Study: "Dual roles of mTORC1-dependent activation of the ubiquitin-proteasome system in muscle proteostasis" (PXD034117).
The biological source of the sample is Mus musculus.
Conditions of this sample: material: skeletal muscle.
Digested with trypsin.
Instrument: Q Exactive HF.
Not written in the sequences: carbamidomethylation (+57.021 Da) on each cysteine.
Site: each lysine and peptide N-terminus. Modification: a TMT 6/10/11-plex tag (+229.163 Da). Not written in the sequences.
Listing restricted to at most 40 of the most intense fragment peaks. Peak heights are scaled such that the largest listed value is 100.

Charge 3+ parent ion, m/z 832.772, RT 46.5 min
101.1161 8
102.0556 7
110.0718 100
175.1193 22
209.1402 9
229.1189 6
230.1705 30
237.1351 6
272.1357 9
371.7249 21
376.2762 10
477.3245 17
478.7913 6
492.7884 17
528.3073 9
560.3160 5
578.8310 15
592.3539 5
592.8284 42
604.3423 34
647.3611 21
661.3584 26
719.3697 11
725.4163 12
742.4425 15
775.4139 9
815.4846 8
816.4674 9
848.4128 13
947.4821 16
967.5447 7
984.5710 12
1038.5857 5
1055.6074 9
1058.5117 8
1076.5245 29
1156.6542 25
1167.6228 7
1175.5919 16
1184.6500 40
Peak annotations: {"175.1193": "y1 +R", "604.3423": "y5", "719.3697": "y6 +D", "848.4128": "y7 +E", "947.4821": "y8 +V", "1076.5245": "y9 +E", "1175.5919": "y10 +V", "742.4425": "b4", "371.7249": "b4^2+", "984.5710": "b6 +LE", "492.7884": "b6^2+", "1055.6074": "b7 +A", "528.3073": "b7^2+", "1184.6500": "b8 +E", "592.8284": "b8^2+", "661.3584": "b9^2+ +H", "775.4139": "b11^2+ +VE", "272.1357": "y2-NH3", "1058.5117": "y9-H2O", "725.4163": "b4-NH3", "967.5447": "b6-NH3", "1038.5857": "b7-NH3", "1167.6228": "b8-NH3", "1156.6542": "a8", "209.1402": "int. HV-CO", "229.1189": "int. DL", "237.1351": "int. HV", "102.0556": "immonium E", "110.0718": "immonium H", "230.1705": "tag ion"}
Rank 1: LRQDLEAEHVEVEDTTLNR
Probability correct: 99%
PTMs: only the fixed ones | Calculated monoisotopic mass: 2495.2819 Da | Intensity explained: 85% | Bonds covered: 11 of 18 | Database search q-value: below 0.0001 | Protein: BolA-like protein 2 (Bola2, Q8BGS2) | Location: 12-30 | Organism: Mus musculus | Neutral mass: 2495.294 Da | Stretches of unproven order: L1-D4, L5-E6, T15-N18